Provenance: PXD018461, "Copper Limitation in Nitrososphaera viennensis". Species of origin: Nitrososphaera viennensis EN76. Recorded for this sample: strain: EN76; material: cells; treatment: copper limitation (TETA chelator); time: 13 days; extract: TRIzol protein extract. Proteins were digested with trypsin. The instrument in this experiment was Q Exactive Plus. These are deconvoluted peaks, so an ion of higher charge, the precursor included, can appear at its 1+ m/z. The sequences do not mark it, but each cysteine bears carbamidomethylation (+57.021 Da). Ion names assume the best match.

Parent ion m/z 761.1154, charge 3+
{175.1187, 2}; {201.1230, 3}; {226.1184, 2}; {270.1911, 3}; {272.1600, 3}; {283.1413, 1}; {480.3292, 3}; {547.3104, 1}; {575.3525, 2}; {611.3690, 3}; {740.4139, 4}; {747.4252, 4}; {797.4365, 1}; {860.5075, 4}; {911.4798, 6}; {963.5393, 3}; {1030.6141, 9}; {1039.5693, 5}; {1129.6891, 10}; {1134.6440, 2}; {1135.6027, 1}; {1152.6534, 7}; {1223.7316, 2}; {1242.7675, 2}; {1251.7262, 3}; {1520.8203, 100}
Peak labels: 1129.6891 -> y11 | 1030.6141 -> y10 | 1152.6534 -> b10 | 911.4798 -> b8 | 1039.5693 -> b9 | 860.5075 -> y8 | 747.4252 -> y7 | 740.4139 -> b6 | 201.1230 -> y2-NH3 | 611.3690 -> b5 | 480.3292 -> b4 | 1251.7262 -> b11 | 270.1911 -> b2 | 1134.6440 -> b10-H2O | 1242.7675 -> y12 | 175.1187 -> b3-H2O++ | 1223.7316 -> a11 | 547.3104 -> y5 | 797.4365 -> b7
Candidate sequences:
1. RLPIMEGNKIVGIITVTDLAK | 0.99
Calculated monoisotopic mass: 2280.3239 Da
Precursor error: +0.2 ppm
Share of listed intensity explained: 40%
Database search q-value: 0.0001
Precursor neutral mass: 2280.324 Da
Order not shown by the fragments: R1-L2, P3-I4, G12-I13, T15-V16, T17-K21